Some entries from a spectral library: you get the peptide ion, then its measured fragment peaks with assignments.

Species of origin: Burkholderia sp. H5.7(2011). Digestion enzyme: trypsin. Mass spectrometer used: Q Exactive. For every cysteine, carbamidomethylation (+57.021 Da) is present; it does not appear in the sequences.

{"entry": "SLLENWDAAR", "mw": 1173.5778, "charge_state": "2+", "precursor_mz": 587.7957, "MZ": [83.061, 84.045, 84.081, 86.097, 87.055, 101.071, 110.071, 120.081, 127.087, 129.065, 129.102, 136.076, 147.112, 157.133, 158.092, 167.081, 173.128, 175.118, 185.165, 196.144, 197.128, 201.123, 214.155, 215.139, 224.139, 242.150, 243.134, 246.156, 263.102, 303.670, 314.206, 317.192, 338.206, 355.232, 357.176, 370.169, 387.196, 409.244, 432.220, 445.673, 458.233, 571.317, 579.290, 618.298, 619.301, 731.315, 732.340, 733.343, 750.326, 821.361, 844.372, 861.381, 862.384, 934.443, 958.436, 974.472, 975.469], "I": [0.025, 0.052, 0.046, 1.000, 0.038, 0.052, 0.036, 0.246, 0.031, 0.025, 0.134, 0.053, 0.056, 0.035, 0.026, 0.027, 0.855, 0.301, 0.034, 0.135, 0.138, 0.514, 0.193, 0.141, 0.168, 0.135, 0.090, 0.048, 0.045, 0.106, 0.050, 0.139, 0.122, 0.031, 0.043, 0.049, 0.102, 0.053, 0.112, 0.032, 0.142, 0.149, 0.113, 0.096, 0.106, 0.038, 0.265, 0.414, 0.219, 0.364, 0.047, 0.166, 0.490, 0.290, 0.047, 0.098, 0.459], "annotation": ["", "imm(E-H2O)", "", "imm(L/I)", "imm(N)", "", "", "", "", "", "", "", "", "", "y1-NH3", "", "a2", "y1", "", "", "", "b2", "", "int LE-CO", "", "", "int LE", "y2", "", "", "b3", "y3", "", "", "int LEN", "", "", "", "y4", "", "", "", "", "y5", "", "", "y6", "", "", "", "", "y7", "", "", "", "y8", ""]}
Reliability: 99%

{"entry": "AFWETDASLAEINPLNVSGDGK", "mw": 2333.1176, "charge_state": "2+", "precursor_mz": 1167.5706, "MZ": [183.149, 187.086, 204.135, 246.155, 303.662, 316.129, 325.189, 334.153, 376.183, 405.194, 417.172, 463.215, 532.204, 534.235, 562.280, 603.250, 617.266, 635.277, 659.310, 670.303, 676.328, 732.302, 750.311, 801.412, 803.330, 821.350, 835.393, 851.462, 868.443, 869.440, 886.465, 890.369, 972.536, 983.494, 1000.509, 1003.452, 1072.609, 1113.600, 1114.586, 1242.642, 1287.692, 1313.675, 1314.657, 1426.736, 1496.839, 1497.818, 1513.811, 1514.773, 1584.822, 1699.843, 2076.518], "I": [0.041, 0.042, 0.177, 0.158, 0.250, 0.214, 0.057, 0.051, 0.212, 0.126, 0.054, 0.522, 0.190, 0.077, 0.203, 0.049, 0.051, 0.053, 0.063, 0.060, 0.315, 0.073, 0.060, 0.053, 0.144, 0.191, 0.053, 0.067, 0.071, 0.086, 1.000, 0.163, 0.090, 0.053, 0.622, 0.138, 0.056, 0.332, 0.082, 0.390, 0.053, 0.552, 0.245, 0.220, 0.258, 0.192, 0.252, 0.145, 0.066, 0.068, 0.061], "annotation": ["", "", "y2", "", "", "int WE", "int INP", "int FW", "y4", "b3", "", "y5", "int WETD", "b4", "y6", "", "b5-H2O", "b5", "y7-NH3", "", "y7", "b6-H2O", "b6", "", "b7-H2O", "b7", "", "", "y9-H2O", "y9-NH3", "y9", "b8-H2O", "", "", "y10", "b9-H2O", "", "y11", "", "y12", "", "y13", "", "", "", "", "", "", "y16", "y17", ""]}
Reliability: 99%

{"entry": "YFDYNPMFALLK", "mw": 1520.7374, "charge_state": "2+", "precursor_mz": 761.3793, "MZ": [119.050, 120.081, 129.102, 130.087, 136.076, 147.113, 157.134, 175.120, 185.129, 199.181, 201.106, 201.124, 212.103, 229.100, 229.120, 233.092, 251.102, 260.198, 263.103, 278.114, 279.097, 283.144, 298.214, 311.139, 332.198, 342.203, 363.135, 373.280, 376.170, 393.141, 413.238, 419.212, 426.167, 444.320, 447.207, 490.199, 532.295, 544.224, 545.217, 560.292, 562.244, 591.388, 657.299, 673.372, 674.361, 675.337, 704.407, 725.312, 819.480, 820.485, 838.398, 839.343, 840.340, 933.521, 934.530, 935.523, 1014.558, 1096.581, 1097.594, 1098.582, 1101.590, 1211.623, 1212.619, 1359.682], "I": [0.030, 0.353, 0.064, 0.041, 1.000, 0.091, 0.029, 0.030, 0.031, 0.014, 0.014, 0.060, 0.013, 0.035, 0.030, 0.060, 0.069, 0.052, 0.061, 0.038, 0.023, 0.558, 0.013, 0.116, 0.022, 0.032, 0.024, 0.059, 0.056, 0.034, 0.034, 0.014, 0.211, 0.066, 0.112, 0.025, 0.036, 0.035, 0.012, 0.103, 0.029, 0.069, 0.013, 0.040, 0.034, 0.035, 0.018, 0.014, 0.198, 0.286, 0.013, 0.015, 0.026, 0.059, 0.097, 0.031, 0.049, 0.033, 0.078, 0.038, 0.048, 0.042, 0.189, 0.027], "annotation": ["", "imm(F)", "y1-H2O", "y1-NH3", "imm(Y)", "y1", "int AL-CO", "", "int AL", "", "int PM-CO", "", "int NP", "int PM", "", "", "int DY-CO", "y2", "int FD", "int YN", "int DY", "a2", "int ALL", "b2", "int FAL", "", "", "y3", "int PMF", "int DYN", "", "", "b3", "y4", "int PMFA", "", "", "", "", "int PMFAL", "", "y5", "", "int PMFALL", "", "", "", "", "y7", "", "", "", "", "y8", "", "", "", "y9", "", "", "", "y10", "", ""]}
Reliability: 99%

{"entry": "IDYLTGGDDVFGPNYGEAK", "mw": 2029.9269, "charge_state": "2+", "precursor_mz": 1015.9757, "MZ": [147.113, 197.129, 201.124, 215.140, 218.150, 229.118, 249.160, 251.103, 277.153, 279.097, 303.681, 330.167, 331.126, 342.205, 360.192, 378.201, 392.182, 404.215, 428.144, 446.153, 459.263, 465.237, 475.218, 477.269, 493.231, 505.268, 527.211, 532.241, 567.276, 588.301, 606.313, 607.277, 618.249, 663.335, 681.328, 689.289, 761.329, 778.375, 817.385, 818.365, 835.395, 936.394, 950.414, 965.430, 982.465, 994.509, 1003.472, 1006.984, 1022.412, 1031.453, 1049.470, 1081.535, 1116.645, 1178.542, 1196.554, 1210.623, 1311.589, 1312.610, 1368.613, 1369.594, 1425.630, 1509.650, 1526.679, 1639.741], "I": [0.064, 0.026, 0.033, 0.095, 0.155, 0.306, 0.175, 0.080, 0.120, 0.142, 0.061, 0.065, 0.053, 0.025, 0.051, 0.073, 0.971, 0.253, 0.056, 0.083, 0.032, 0.022, 0.175, 0.128, 0.105, 0.083, 0.072, 0.029, 0.171, 0.070, 0.088, 0.024, 0.029, 0.026, 0.022, 0.022, 0.026, 0.380, 0.033, 0.027, 1.000, 0.025, 0.066, 0.057, 0.792, 0.024, 0.023, 0.023, 0.022, 0.026, 0.023, 0.203, 0.060, 0.026, 0.188, 0.025, 0.112, 0.048, 0.230, 0.091, 0.609, 0.027, 0.620, 0.057], "annotation": ["y1", "int LT-H2O", "a2", "int LT", "y2", "b2", "int YL-CO", "int DY-CO", "int YL", "int DY", "", "y3-NH3", "int TGGD", "", "int YLT-H2O", "int YLT", "b3", "y4", "", "", "", "", "", "a4", "int DYLT", "b4", "", "", "y5", "b5-H2O", "b5", "", "", "b6", "y6", "", "", "y7", "", "y8-NH3", "", "", "b9", "y9-NH3", "y9", "", "", "", "", "", "b10", "y10", "", "b11-H2O", "b11", "", "y12", "", "y13", "", "y14", "y15-NH3", "y15", ""]}
Reliability: 99%

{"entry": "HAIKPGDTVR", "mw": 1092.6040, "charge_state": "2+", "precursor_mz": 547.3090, "MZ": [84.045, 84.081, 86.097, 88.040, 101.071, 110.071, 127.086, 129.102, 130.086, 136.075, 147.113, 155.081, 175.119, 181.108, 209.033, 209.103, 233.091, 241.082, 248.159, 251.102, 258.108, 279.096, 292.129, 301.186, 303.659, 304.178, 322.186, 345.178, 362.203, 372.185, 375.234, 390.701, 399.209, 399.705, 407.153, 428.213, 445.240, 454.229, 455.737, 503.262, 538.296, 538.795, 539.286, 541.270, 554.765, 558.322, 598.277, 644.335, 653.797, 662.797, 669.345, 670.339, 687.371, 744.334, 772.423, 780.388, 781.372, 797.413, 798.401, 815.426, 816.417, 885.517, 886.507, 956.540], "I": [0.128, 0.128, 0.078, 0.059, 0.208, 0.210, 0.054, 0.225, 0.055, 0.293, 0.106, 0.056, 0.086, 0.091, 0.056, 0.337, 0.027, 0.021, 0.062, 1.000, 0.032, 0.109, 0.021, 0.084, 0.021, 0.121, 0.079, 0.027, 0.103, 0.022, 0.028, 0.022, 0.114, 0.099, 0.026, 0.102, 0.027, 0.032, 0.020, 0.023, 0.021, 0.023, 0.054, 0.020, 0.021, 0.076, 0.068, 0.232, 0.020, 0.030, 0.061, 0.026, 0.182, 0.022, 0.114, 0.026, 0.030, 0.031, 0.152, 0.110, 0.068, 0.182, 0.082, 0.068], "annotation": ["", "imm(K-NH3)", "imm(L/I)", "imm(D)", "", "imm(H)", "", "", "", "", "", "", "y1", "a2", "", "b2", "", "", "", "", "", "", "", "", "", "b3-H2O", "b3", "", "", "", "y3", "", "", "", "", "", "", "", "", "", "", "precursor-NH3^2", "", "", "", "", "", "y6", "", "", "", "", "", "", "y7", "", "", "", "", "", "", "y8", "", "y9"]}
Reliability: 99%